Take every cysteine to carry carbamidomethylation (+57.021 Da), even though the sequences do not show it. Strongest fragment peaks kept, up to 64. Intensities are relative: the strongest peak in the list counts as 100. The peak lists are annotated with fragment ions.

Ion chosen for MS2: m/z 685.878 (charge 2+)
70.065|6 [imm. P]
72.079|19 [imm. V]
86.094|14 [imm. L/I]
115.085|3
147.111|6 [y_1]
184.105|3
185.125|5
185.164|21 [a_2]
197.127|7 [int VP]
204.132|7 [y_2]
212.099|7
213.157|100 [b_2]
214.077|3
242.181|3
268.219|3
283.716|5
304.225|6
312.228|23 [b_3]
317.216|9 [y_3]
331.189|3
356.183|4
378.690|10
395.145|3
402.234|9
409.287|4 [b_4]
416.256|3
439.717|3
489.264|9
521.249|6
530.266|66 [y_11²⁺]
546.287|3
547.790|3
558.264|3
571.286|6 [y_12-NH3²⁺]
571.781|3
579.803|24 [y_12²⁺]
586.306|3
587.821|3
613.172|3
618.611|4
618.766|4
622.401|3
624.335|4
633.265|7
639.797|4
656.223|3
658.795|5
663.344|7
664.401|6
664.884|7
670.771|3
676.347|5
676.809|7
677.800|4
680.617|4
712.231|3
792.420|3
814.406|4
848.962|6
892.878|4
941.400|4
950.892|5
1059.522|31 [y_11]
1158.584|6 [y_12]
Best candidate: LVVPNGSCGGIIGK
Confidence: 0.90
Modifications: only the fixed ones | Chemical formula: C59H103N17O18S | Theoretical neutral mass: 1369.7388 Da | Cleavages seen: 6 of 13 | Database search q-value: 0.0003 | From protein: RNA-binding protein Nova-1 (L484_007994, W9QT90) | Precursor neutral mass: 1369.741 Da | Order not fixed by the main ion series: L1-V2, N5-I11

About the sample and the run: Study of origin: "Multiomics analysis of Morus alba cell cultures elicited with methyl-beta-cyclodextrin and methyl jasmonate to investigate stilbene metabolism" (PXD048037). The specimen is from Morus alba. Sample details: material: suspension culture cells; extract: total protein, phenol extraction, tryptic digest. The proteins underwent trypsin digestion. Spectra from 6550 iFunnel Q-TOF LC/MS, fragmentation method CID.